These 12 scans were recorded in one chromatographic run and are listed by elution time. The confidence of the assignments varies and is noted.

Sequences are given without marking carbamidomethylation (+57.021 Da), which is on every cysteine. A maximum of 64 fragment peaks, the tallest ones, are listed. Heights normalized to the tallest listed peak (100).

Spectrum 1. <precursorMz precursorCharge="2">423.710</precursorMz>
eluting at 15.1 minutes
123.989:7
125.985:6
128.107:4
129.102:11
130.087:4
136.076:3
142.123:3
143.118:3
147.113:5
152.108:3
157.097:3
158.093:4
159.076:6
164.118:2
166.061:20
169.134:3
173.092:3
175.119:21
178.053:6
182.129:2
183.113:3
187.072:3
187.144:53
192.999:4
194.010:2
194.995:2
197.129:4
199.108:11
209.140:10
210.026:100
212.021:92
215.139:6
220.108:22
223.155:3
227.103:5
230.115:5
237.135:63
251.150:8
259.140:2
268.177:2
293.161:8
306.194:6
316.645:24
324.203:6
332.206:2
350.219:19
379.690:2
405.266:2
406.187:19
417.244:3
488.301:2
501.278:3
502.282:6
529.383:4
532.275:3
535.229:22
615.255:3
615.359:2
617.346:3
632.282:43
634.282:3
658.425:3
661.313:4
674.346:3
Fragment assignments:
y1-NH3 158.093
y1 175.119
a2 187.144
b2-H2O 197.129
b2 215.139
y5^2+ 316.645
y3 406.187
y4 535.229
y5-NH3 615.255
y5 632.282
Candidate peptides: {"TIPEACR": "95%"}
Explained intensity: 28%
Bond coverage: 4 of 6
Protein: Fibulin-5 (FBLN5, Q9UBX5)
Precursor neutral mass: 845.405 Da

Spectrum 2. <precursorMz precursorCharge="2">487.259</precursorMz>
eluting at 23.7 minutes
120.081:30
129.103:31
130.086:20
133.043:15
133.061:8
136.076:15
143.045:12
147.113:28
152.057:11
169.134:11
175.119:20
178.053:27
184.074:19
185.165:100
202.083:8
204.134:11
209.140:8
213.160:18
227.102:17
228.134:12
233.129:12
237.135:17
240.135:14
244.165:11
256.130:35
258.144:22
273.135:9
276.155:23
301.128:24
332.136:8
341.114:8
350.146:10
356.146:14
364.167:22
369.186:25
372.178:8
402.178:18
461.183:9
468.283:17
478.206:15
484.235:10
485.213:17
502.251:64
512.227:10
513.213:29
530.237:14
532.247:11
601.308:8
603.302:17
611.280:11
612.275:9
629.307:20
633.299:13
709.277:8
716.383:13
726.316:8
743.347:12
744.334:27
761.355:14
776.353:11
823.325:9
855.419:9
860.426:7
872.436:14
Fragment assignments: none
Candidate peptides: not identified
Precursor neutral mass: 972.503 Da

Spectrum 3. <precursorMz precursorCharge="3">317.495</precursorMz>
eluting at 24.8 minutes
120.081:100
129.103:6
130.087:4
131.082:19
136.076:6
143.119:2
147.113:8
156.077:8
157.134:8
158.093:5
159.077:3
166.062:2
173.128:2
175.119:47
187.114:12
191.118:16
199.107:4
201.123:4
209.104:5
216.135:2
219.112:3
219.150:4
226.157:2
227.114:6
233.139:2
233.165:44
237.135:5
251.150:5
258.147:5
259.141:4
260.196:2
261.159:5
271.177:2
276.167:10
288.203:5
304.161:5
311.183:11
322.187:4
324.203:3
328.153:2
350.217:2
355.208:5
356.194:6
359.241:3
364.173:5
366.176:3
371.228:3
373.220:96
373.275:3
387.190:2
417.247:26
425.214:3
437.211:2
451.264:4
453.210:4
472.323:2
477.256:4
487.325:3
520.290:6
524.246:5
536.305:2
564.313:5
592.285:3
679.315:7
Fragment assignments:
F immonium 120.081
AS-CO internal 131.082
a2 158.093
AS internal 159.077
y1 175.119
y3^2+ 187.114
PT internal 199.107
y2-NH3 259.141
y2 276.167
y5^2+ 304.161
y3-H2O 355.208
y3-NH3 356.194
y3 373.220
y4 520.290
Candidate peptides: {"GQASSFPTR": "80%", "another sequence or form": "20%"}
Precursor neutral mass: 949.463 Da

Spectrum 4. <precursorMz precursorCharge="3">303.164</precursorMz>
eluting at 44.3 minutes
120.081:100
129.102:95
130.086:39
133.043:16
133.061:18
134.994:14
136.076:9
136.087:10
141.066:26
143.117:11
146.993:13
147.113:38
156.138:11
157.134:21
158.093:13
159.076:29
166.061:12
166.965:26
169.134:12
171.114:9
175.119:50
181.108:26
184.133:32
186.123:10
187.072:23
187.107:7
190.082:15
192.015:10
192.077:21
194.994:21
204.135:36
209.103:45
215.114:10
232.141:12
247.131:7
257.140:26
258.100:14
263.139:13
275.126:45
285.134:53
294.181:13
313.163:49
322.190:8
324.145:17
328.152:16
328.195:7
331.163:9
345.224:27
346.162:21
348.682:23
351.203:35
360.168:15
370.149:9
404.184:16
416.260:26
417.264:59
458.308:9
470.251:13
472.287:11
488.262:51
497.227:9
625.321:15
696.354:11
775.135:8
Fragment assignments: none
Candidate peptides: no peptide assigned
Precursor neutral mass: 906.470 Da

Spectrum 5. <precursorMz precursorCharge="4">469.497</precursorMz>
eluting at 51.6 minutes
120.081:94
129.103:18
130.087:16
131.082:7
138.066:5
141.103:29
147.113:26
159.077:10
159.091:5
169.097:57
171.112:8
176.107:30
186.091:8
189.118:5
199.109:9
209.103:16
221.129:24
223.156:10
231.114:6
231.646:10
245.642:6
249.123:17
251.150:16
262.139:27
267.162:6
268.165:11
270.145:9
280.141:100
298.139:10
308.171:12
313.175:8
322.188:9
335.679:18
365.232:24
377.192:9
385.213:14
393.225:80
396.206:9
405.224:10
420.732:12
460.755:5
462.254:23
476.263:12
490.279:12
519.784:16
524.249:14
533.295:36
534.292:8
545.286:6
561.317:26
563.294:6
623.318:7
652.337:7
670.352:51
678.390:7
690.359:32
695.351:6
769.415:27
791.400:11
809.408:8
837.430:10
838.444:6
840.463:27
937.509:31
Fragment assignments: none
Candidate peptides: no peptide assigned
Precursor neutral mass: 1873.959 Da

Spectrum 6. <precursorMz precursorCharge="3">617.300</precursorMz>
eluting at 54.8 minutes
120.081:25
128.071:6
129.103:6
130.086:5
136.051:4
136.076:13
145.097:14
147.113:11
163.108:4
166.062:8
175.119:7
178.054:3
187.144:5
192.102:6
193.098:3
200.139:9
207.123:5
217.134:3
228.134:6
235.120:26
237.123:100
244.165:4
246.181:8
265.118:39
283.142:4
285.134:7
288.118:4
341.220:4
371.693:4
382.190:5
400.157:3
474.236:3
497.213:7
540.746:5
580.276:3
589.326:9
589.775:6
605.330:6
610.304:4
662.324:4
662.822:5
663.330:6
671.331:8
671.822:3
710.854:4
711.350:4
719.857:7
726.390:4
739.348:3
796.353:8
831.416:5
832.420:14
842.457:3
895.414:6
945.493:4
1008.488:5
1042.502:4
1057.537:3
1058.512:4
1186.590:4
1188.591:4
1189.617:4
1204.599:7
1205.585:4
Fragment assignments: none
Candidate peptides: no peptide assigned
Precursor neutral mass: 1848.878 Da

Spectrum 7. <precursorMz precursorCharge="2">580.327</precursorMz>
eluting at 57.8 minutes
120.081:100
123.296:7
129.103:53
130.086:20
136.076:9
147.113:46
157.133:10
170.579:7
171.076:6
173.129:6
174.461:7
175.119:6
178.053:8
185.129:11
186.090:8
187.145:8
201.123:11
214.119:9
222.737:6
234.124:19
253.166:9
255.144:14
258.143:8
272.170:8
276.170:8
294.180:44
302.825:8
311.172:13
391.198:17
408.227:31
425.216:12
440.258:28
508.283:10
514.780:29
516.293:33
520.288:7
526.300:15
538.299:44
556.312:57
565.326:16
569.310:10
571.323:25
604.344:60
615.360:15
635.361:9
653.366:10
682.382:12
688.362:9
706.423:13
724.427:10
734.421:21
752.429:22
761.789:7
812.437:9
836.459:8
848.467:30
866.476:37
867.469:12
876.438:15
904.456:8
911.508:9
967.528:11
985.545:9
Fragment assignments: none
Candidate peptides: not identified
Precursor neutral mass: 1158.639 Da

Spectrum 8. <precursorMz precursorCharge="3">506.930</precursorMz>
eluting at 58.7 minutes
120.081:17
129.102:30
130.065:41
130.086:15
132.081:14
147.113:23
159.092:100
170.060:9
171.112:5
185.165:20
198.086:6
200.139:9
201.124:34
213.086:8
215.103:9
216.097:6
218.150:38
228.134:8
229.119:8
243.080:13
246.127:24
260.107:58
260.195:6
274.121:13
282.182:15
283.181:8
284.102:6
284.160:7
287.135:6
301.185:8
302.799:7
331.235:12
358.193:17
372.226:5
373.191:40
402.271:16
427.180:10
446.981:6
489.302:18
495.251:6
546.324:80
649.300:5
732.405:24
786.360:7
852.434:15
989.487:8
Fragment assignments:
y1-H2O 129.102
y1-NH3 130.086
y1 147.113
W immonium 159.092
GSA-H2O internal 198.086
y2-H2O 200.139
y2-NH3 201.124
GSA internal 216.097
y2 218.150
CI-CO internal 246.127
b2 260.107
CI internal 274.121
y3 331.235
y7-NH3^2+ 358.193
b3 373.191
y4 402.271
y5 489.302
y6 546.324
y7 732.405
Candidate peptides: {"VCIVGSGNWGSAIAK": "99%"}
Explained intensity: 67%
Bond coverage: 9 of 14
Protein: Glycerol-3-phosphate dehydrogenase [NAD(+)], cytoplasmic (GPD1, P21695)
Precursor neutral mass: 1517.768 Da

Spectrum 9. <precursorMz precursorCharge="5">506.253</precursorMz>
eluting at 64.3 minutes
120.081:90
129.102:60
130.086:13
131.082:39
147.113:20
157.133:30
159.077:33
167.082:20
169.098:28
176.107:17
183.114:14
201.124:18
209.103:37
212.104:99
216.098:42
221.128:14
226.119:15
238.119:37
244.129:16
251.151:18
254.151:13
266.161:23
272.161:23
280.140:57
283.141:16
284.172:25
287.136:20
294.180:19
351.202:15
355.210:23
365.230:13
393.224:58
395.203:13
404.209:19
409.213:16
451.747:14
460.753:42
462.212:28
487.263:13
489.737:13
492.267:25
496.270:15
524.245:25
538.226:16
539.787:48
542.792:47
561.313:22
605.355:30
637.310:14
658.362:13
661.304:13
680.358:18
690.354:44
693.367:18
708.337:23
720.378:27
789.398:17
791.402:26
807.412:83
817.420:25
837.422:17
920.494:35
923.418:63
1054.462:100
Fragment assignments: none
Candidate peptides: no peptide assigned
Precursor neutral mass: 2526.229 Da

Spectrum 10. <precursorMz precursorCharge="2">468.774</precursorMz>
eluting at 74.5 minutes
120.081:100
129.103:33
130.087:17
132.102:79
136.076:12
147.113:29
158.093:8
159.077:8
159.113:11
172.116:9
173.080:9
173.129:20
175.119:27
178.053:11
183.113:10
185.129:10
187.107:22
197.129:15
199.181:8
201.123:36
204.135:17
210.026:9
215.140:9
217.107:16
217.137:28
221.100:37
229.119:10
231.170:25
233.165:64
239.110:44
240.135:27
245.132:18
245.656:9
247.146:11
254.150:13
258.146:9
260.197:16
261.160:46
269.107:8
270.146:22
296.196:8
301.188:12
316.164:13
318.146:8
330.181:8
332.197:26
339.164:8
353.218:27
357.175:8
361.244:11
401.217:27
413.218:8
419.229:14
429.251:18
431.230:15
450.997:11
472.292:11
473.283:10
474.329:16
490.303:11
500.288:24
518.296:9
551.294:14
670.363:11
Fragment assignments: none
Candidate peptides: no reliable match
Precursor neutral mass: 935.533 Da

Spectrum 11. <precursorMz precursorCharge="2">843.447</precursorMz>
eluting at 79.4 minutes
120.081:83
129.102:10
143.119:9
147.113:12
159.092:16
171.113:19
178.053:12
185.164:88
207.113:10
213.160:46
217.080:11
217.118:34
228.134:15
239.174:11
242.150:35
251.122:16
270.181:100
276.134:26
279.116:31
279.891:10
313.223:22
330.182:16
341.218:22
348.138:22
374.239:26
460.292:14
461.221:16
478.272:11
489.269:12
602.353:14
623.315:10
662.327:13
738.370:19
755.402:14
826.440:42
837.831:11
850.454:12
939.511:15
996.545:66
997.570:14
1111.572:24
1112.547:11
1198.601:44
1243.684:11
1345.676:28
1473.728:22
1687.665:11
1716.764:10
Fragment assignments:
y1-H2O 129.102
y1 147.113
a2 185.164
b2 213.160
VGA internal 228.134
b3 270.181
a4 313.223
b4 341.218
b5 478.272
y11 1345.676
y13 1473.728
Candidate peptides: {"LVGAHSPCYGRLEVK": "90%"}
Explained intensity: 33%
Bond coverage: 5 of 14
Protein: Scavenger receptor cysteine-rich type 1 protein M160 (CD163L1, Q9NR16)
Precursor neutral mass: 1684.879 Da

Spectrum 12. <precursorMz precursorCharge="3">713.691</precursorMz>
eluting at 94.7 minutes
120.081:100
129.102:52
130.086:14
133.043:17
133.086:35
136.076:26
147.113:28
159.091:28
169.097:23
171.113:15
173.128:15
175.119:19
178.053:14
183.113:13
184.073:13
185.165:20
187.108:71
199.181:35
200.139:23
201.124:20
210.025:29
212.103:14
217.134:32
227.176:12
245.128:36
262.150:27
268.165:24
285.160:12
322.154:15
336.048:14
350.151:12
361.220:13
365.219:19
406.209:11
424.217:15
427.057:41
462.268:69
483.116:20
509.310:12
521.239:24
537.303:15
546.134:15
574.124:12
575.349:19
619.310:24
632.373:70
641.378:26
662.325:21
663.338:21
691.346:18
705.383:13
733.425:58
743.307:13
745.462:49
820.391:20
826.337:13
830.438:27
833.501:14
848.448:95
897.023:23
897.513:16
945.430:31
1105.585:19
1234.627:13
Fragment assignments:
F immonium 120.081
y1 175.119
a2 187.108
y2-NH3 245.128
y2 262.150
y3 361.220
y4 462.268
PFFE internal 521.239
y5 575.349
y6 632.373
PFFEGL internal 691.346
y7 733.425
y8-H2O 830.438
y8 848.448
y11 1105.585
y12 1234.627
Candidate peptides: {"DVPFFEGLEGSIDTGITVSR": "99%"}
Explained intensity: 40%
Bond coverage: 10 of 19
Protein: A-kinase anchor protein 12 (AKAP12, Q02952)
Precursor neutral mass: 2138.051 Da

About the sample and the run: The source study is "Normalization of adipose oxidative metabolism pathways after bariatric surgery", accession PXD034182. Sample species: Homo sapiens. Tissue lysed in 1% sodium deoxycholate, top-12 serum protein depletion, reduction, alkylation, trypsin in-solution digestion, C18 desalting; nanoLC (Easy-nLC1200, C18) coupled to Q Exactive HF, label-free DDA. Experimental condition: material: subcutaneous abdominal adipose tissue; clinical group: morbid obesity; time: baseline (at surgery). The proteins had been digested by trypsin. Instrument and fragmentation method: Q Exactive HF, HCD.